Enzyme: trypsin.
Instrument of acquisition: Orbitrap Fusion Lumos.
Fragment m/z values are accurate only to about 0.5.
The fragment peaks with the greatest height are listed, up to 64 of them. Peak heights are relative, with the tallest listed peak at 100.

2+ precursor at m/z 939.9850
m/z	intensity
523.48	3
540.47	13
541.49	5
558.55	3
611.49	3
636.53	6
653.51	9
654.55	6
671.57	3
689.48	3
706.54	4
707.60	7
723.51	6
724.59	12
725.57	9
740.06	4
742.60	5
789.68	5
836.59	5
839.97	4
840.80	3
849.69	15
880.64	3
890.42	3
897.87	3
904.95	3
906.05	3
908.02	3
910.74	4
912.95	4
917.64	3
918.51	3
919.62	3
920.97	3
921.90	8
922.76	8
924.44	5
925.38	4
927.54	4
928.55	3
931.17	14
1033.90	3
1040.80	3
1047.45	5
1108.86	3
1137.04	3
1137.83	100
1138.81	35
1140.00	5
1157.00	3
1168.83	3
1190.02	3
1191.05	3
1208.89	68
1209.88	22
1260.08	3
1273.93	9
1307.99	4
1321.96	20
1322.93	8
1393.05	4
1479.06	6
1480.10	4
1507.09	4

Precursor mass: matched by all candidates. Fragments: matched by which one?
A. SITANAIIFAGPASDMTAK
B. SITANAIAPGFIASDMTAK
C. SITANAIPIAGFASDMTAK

Selected: B, SITANAIAPGFIASDMTAK. b and y ions matched to peaks: 11 for A, 14 for B and 11 for C.

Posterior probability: 99%
Explained peaks:
- y7, 723.51
- y8, 836.59
- y10, 1040.80
- y11, 1137.83
- y12, 1208.89
- y13, 1321.96
- y14, 1393.05
- y15, 1507.09
- b6, 558.55
- b7, 671.57
- b8, 742.60
- b12, 1157.00
- y7-NH3, 706.54
- b6-H2O, 540.47
- b7-H2O, 653.51
- b8-H2O, 724.59
- precursor-H2O^2+, 931.17
- y11 M+1, 1138.81
- y13 M+1, 1322.93